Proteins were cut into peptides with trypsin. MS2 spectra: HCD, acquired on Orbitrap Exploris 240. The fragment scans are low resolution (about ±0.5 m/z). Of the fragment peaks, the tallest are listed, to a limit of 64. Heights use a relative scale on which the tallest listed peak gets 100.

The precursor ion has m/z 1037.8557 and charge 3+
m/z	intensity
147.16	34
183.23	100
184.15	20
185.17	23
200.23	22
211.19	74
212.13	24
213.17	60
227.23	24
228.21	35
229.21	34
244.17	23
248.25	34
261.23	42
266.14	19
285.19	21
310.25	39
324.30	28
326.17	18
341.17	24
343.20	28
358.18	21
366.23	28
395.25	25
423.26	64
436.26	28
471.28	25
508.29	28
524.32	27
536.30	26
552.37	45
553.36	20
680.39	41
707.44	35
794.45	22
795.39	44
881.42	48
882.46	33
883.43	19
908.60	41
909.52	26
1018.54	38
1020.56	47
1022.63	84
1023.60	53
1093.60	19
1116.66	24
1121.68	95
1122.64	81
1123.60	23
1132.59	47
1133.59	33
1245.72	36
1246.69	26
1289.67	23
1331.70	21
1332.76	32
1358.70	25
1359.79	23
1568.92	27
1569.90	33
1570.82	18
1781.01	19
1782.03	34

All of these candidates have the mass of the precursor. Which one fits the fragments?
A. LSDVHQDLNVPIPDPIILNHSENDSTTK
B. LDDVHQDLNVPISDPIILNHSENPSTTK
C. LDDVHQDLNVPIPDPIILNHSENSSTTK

A; LSDVHQDLNVPIPDPIILNHSENDSTTK. How many b and y ions does each candidate match? 19 for A, 9 for B and 9 for C.

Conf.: very high
Peak annotations: 183.23 [b2-H2O], 1121.68 [b10], 1022.63 [b9], 1122.64 [b10+i], 1023.60 [b9+i], 881.42 [y8], 1132.59 [y10], 552.37 [b5], 795.39 [b7], 908.60 [b8], 680.39 [b6], 1018.54 [y9], 1245.72 [y11], 248.25 [y2], 147.16 [y1], 1133.59 [y10+i], 1569.90 [y14+i], 882.46 [y8+i], 436.26 [y4], 524.32 [a5], 1568.92 [y14], 909.52 [b8+i], 1246.69 [y11+i], 1358.70 [y12], 341.17 [b6^2], 1359.79 [y12+i], 794.45 [y7], 1331.70 [b12], 553.36 [b5+i], 1093.60 [y20-H2O^2 or a10], 1781.01 [y16]